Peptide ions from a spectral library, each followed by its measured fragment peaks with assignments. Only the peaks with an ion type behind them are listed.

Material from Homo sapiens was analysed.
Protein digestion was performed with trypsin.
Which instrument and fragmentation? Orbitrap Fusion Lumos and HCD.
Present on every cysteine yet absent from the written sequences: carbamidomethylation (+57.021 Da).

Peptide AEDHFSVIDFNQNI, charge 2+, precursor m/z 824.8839
229.119;2403 (y2-NH3)
243.109;2149 (NQ internal)
246.145;3434 (y2)
262.120;919 (FN internal)
263.103;902 (DF internal)
356.193;1210 (y3-H2O)
357.177;798 (y3-NH3)
374.204;1444 (y3)
377.146;1173 (DFN internal)
390.177;641 (FNQ internal)
453.175;934 (b4)
488.249;909 (y4)
505.205;1114 (DFNQ internal)
507.732;1285 (b9^2+)
572.245;952 (a5)
600.241;1641 (b5)
687.272;927 (b6)
702.319;2222 (b12^2+)
733.320;774 (y6-NH3)
750.826;1599 (b13-NH3^2+)
759.333;1140 (b13^2+)
759.837;1238 (b13^2+ iso1)
768.332;2998 (b7-H2O)
786.343;5573 (b7)
816.378;1417 (parent-NH3^2+)
899.427;9151 (b8)
1014.454;10000 (b9)
1161.522;5156 (b10)
1275.568;4878 (b11)
1403.621;3923 (b12)
Probability correct: 99%

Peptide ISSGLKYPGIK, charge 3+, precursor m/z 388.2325
129.102;4990 (y1-H2O)
130.086;3887 (y1-NH3)
136.076;1042 (immonium Y)
143.118;522 (GL-CO internal)
147.076;681 (SS-CO internal)
147.113;3789 (y1)
171.113;624 (GL internal)
173.128;3921 (a2)
175.071;1050 (SS internal)
201.123;3833 (b2)
214.082;1863 (SSG-H2O internal)
232.093;716 (SSG internal)
317.182;727 (a4)
345.176;773 (b4)
353.219;767 (y6^2+)
414.272;4893 (y4)
431.228;691 (YPGI internal)
438.272;1094 (y8^2+)
481.788;2261 (y9^2+)
516.297;804 (y10-H2O^2+)
525.304;10000 (y10^2+)
577.336;3660 (y5)
705.431;2100 (y6)
875.533;2435 (y8)
903.493;1698 (b9)
Probability correct: 99%